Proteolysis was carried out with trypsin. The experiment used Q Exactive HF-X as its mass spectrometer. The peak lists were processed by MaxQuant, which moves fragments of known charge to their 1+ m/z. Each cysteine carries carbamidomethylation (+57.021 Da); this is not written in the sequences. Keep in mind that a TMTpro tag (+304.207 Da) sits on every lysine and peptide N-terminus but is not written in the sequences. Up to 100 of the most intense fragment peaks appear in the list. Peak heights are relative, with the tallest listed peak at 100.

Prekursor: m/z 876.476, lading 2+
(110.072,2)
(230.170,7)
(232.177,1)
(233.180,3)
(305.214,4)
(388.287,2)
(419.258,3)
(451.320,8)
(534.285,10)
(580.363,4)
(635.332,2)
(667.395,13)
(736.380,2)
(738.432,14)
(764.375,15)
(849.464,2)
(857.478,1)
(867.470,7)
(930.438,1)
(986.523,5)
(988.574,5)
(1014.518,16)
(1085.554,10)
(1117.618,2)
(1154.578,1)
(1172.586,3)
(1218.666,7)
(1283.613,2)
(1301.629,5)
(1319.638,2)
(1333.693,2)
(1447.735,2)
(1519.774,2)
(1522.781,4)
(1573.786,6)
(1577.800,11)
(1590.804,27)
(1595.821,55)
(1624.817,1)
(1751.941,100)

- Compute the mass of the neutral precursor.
  1750.937 Da, found by subtracting 1.00728 from the m/z and multiplying the difference by 2.

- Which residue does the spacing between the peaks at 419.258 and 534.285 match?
  The spacing of 115.027 matches aspartate (D), whose residue mass is 115.027.

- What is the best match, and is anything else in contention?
  NDTELHASEK - very high

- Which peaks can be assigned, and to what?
    1751.941 parent
  1014.518 b6
  764.375 b4
  738.432 y4
  667.395 y3
  534.285 b2
  1085.554 b7
  451.320 y1
  1218.666 y8
  867.470 parent-H2O++
  988.574 y6
  1301.629 b9
  986.523 a6
  580.363 y2
  305.214 cleaved tag
  1172.586 b8
  419.258 b1
  635.332 b3
  1117.618 y7
  110.072 imm. H
  736.380 a4
  1333.693 y9
  1283.613 b9-H2O
  857.478 y5-H2O
  1154.578 b8-H2O

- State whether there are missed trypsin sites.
  The peptide contains none.

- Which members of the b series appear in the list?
  b1, b2, b3, b4, b6, b7, b8 and b9.

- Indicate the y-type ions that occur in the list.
  y1, y2, y3, y4, y6, y7, y8 and y9.

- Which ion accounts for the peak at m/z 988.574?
  For m/z 988.574, the assignment is y6: the last 6 residues (LHASEK), charge 1+.